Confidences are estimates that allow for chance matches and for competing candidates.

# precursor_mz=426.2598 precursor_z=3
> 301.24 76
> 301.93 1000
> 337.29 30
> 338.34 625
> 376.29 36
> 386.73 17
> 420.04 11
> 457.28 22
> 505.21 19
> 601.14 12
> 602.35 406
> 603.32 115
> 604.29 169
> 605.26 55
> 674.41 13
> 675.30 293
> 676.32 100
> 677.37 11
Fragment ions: 376.29 = y1; 602.35 = y3; 301.93 = y3(2+); 337.29 = y4(2+); 457.28 = b2; 604.29 = b3; 675.30 = b4; 338.34 = b4(2+); 301.24 = a1; 603.32 = y3 M+1; 605.26 = b3 M+1; 676.32 = b4 M+1
Top hit: (+229.16)-VQFAPEK(+229.16)
ID confidence: probable, 90%
Next best: (+229.16)-QMDAILK(+229.16), unlikely, 10%
Modifications: a TMT 6/10/11-plex tag on the N-terminus and a TMT 6/10/11-plex tag on K7 | Theoretical neutral mass: 1275.7593 Da | Residues whose order the peaks leave open: V1-Q2, P5-E6

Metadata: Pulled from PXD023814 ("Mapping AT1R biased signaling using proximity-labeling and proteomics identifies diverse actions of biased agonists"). The sample is from Homo sapiens. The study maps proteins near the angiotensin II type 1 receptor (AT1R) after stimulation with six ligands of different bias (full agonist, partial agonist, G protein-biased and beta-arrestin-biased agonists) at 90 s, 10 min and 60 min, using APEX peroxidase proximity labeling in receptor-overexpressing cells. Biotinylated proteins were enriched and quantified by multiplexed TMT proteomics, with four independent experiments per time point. Conditions of this sample: material: cells (streptavidin-enriched proximity-labeled proteins); genotype: doxycycline-inducible AT1R-APEX overexpression; extract: biotin-streptavidin enrichment; method: TMT multiplexed labeling, Orbitrap. Protease: trypsin. The peptide ions were fragmented by CID. Fragment tolerance: 0.5 m/z.